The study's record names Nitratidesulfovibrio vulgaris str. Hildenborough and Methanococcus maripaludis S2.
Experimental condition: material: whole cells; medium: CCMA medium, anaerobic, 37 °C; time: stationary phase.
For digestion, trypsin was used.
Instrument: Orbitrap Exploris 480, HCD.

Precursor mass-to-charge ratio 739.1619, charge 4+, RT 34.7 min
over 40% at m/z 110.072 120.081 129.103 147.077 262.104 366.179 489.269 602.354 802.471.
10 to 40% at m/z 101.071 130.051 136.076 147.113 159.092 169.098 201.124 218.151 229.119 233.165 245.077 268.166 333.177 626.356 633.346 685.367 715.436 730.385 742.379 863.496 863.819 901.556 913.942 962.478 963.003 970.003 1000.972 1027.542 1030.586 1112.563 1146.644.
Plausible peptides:
#1 VEHPAVLSLAQHLEKN[Deamidated]GVEVSLLGVDAK (about even)
#2 VEHPAVLSLAQHLEKNGVEVSLLGVDAK picked at isotope +1 (less likely)
#3 VEHPAVLSLAQ[Deamidated]HLEKNGVEVSLLGVDAK (less likely)
Fragment matches for the first candidate:
- 101.071: immonium Q
- 110.072: immonium H
- 129.103: y1-H2O
- 147.113: y1
- 169.098: int PA
- 201.124: a2
- 218.151: y2
- 229.119: b2
- 268.166: int PAV
- 333.177: y3
- 366.179: b3
- 489.269: y5
- 602.354: y6
- 715.436: y7
- 802.471: y8
- 1030.586: y10